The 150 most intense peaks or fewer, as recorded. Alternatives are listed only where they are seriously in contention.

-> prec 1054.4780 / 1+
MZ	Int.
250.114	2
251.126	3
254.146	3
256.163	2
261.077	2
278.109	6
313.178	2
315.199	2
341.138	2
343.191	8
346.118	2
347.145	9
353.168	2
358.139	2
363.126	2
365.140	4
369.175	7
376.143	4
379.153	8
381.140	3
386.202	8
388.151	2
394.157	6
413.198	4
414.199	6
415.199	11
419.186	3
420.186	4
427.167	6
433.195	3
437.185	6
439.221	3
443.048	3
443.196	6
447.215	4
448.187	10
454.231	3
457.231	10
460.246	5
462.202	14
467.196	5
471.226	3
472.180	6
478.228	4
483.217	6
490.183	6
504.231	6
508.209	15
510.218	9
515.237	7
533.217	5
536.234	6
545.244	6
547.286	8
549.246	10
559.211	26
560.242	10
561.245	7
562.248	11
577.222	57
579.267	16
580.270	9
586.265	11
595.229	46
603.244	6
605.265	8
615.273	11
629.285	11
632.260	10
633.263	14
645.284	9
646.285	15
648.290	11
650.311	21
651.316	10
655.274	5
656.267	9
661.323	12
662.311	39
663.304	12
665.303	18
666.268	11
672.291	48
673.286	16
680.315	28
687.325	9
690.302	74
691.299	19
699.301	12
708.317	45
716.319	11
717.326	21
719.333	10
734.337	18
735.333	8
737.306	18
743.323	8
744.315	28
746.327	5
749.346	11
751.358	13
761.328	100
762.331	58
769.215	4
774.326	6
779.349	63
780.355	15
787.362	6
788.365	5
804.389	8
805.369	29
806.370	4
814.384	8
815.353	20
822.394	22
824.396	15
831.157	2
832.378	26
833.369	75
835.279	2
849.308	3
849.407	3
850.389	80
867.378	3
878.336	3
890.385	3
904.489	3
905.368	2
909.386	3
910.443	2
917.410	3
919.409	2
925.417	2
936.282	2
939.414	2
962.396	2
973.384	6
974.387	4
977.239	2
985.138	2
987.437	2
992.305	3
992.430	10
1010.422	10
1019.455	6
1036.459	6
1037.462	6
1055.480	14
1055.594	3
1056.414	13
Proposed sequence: ETYNSLAAW [99%]
Elemental formula: C48H67N11O16
Theoretical neutral mass: 1053.4767 Da
Mass error: -5.7 ppm
Explained intensity: 47%
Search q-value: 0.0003
From protein: Ras-related protein Rab-4B (RAB4B, P61018)
Residues the ladder does not order: none
Annotation: 250.114 int. YN-CO; 256.163 int. LAA; 278.109 int. YN; 343.191 int. SLAA; 365.140 int. YNS; 379.153 int. TYN; 386.202 int. NSLA; 394.157 b_3+; 460.246 y_4+; 478.228 int. YNSL; 490.183 b_4-H2O+; 508.209 b_4+; 547.286 y_5+; 577.222 b_5-H2O+; 595.229 b_5+; 661.323 y_6+; 680.315 a_6+; 690.302 b_6-H2O+; 691.299 b_6-H2O+ isotope; 708.317 b_6+; 751.358 a_7+; 761.328 b_7-H2O+; 762.331 b_7-H2O+ isotope; 779.349 b_7+; 780.355 b_7+ isotope; 822.394 a_8+; 824.396 y_7+; 832.378 b_8-H2O+; 833.369 b_8-NH3+; 850.389 b_8+; 925.417 y_8+; 1036.459 precursor-H2O+; 1037.462 precursor-H2O+ isotope

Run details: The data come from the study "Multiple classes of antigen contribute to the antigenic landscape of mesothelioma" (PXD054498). In terms of species, the sample is from Homo sapiens. Sample details: material: pleural effusion cells; clinical group: epithelioid malignant pleural mesothelioma; extract: HLA class I peptides (W6/32 immunoprecipitation). Enzyme: none (no digestion step). Measured on Bruker Daltonics timsTOF series.